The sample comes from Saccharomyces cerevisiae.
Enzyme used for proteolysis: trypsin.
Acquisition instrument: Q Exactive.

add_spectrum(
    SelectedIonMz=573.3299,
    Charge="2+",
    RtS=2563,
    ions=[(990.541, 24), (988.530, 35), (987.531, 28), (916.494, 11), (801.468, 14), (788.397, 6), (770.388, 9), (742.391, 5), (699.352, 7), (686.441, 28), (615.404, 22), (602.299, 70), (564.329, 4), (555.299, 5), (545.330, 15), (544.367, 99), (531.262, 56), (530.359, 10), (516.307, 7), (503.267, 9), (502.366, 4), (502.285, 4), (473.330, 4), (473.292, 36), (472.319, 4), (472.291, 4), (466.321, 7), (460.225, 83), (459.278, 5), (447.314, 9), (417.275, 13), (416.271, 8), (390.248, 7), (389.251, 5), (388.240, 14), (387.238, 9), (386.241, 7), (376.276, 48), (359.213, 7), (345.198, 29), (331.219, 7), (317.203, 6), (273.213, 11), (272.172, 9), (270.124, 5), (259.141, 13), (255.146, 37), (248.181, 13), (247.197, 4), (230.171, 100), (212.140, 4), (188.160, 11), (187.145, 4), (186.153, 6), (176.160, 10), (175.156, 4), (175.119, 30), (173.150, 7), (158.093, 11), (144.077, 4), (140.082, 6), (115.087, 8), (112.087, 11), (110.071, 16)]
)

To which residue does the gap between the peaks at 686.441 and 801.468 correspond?
Measured gap 115.027 versus residue mass 115.027: a match to aspartate (D).

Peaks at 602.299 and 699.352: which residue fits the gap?
The observed gap, 97.053, agrees with the residue mass of proline (P), 97.053.

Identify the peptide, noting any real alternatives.
(+229.16)-DDAAPAK(+229.16)
Probability correct: 0.99

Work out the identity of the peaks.
m/z 230.171: whole tag
m/z 317.203: a1
m/z 345.198: b1
m/z 376.276: y1
m/z 447.314: y2
m/z 460.225: b2
m/z 503.267: a3
m/z 531.262: b3
m/z 544.367: y3
m/z 564.329: precursor-18(2+)
m/z 602.299: b4
m/z 615.404: y4
m/z 686.441: y5
m/z 699.352: b5
m/z 742.391: a6
m/z 770.388: b6
m/z 801.468: y6

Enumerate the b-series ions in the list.
b1, b2, b3, b4, b5 and b6.